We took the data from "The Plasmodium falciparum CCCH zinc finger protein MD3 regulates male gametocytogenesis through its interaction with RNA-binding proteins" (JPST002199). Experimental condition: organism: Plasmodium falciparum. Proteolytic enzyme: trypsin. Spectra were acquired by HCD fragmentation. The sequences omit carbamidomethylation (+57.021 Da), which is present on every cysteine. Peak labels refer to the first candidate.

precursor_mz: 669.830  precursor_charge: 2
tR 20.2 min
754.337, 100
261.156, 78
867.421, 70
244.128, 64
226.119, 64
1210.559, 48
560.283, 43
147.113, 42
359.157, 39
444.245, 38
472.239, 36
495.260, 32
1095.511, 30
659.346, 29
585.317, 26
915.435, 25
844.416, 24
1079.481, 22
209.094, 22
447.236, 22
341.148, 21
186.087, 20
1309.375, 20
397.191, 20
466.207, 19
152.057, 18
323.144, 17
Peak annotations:
* 754.34 = y7
* 261.16 = y2
* 867.42 = y8
* 244.13 = b2
* 226.12 = b2-H2O
* 1210.56 = y11
* 147.11 = y1
* 359.16 = b3
* 444.25 = a4
* 472.24 = b4
* 495.26 = y4
* 585.32 = b5
* 915.44 = b9
* 844.42 = b8
* 341.15 = b3-H2O
Suggested sequence: KDDIIGSDAYNK [0.99]
Elemental formula: C57H91N15O22 | Calculated mass: 1337.6463 Da | Backbone bonds with an ion: 9 of 11 | Precursor neutral mass: 1337.645 Da | Peptide ends: one end was not made by the enzyme